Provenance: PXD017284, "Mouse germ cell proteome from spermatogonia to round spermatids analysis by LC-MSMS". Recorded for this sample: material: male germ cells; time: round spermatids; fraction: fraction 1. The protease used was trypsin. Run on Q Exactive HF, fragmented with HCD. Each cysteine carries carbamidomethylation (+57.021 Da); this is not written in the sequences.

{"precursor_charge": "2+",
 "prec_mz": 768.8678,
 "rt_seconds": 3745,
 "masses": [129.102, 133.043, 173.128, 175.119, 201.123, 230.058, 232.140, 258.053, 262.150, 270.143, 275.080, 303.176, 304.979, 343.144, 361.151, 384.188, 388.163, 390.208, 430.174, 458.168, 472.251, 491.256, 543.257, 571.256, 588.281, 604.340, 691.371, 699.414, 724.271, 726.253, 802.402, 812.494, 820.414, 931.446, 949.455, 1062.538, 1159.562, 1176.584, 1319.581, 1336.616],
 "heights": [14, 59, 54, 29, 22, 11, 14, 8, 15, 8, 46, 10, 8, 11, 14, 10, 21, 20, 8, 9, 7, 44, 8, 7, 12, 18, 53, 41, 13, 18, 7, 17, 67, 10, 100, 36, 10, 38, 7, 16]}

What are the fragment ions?
175.12 -> y1 +R | 232.14 -> y2 +G | 303.18 -> y3 +A | 390.21 -> y4 +S | 491.26 -> y5 +T | 604.34 -> y6 +I | 691.37 -> y7 +S | 820.41 -> y8 +E | 949.46 -> y9 +E | 1062.54 -> y10 +L | 1176.58 -> y11 +N | 1336.62 -> y12 +C | 201.12 -> b2 +SL | 361.15 -> b3 +C | 588.28 -> b5 +NL | 802.40 -> y8-H2O | 931.45 -> y9-H2O | 1159.56 -> y11-NH3 | 1319.58 -> y12-NH3 | 343.14 -> b3-H2O | 458.17 -> b4-NH3 | 571.26 -> b5-NH3 | 173.13 -> a2 | 275.08 -> internal CN | 388.16 -> internal LCN | 133.04 -> imm. C(cam)

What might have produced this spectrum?
SLCNLEESITSAGR
Assignment confidence: 99%

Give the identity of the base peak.
The peak at m/z 949.455 comes from y9, that is, the last 9 residues (EESITSAGR), charge 1+.

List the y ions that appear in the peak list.
y1, y2, y3, y4, y5, y6, y7, y8, y9, y10, y11 and y12.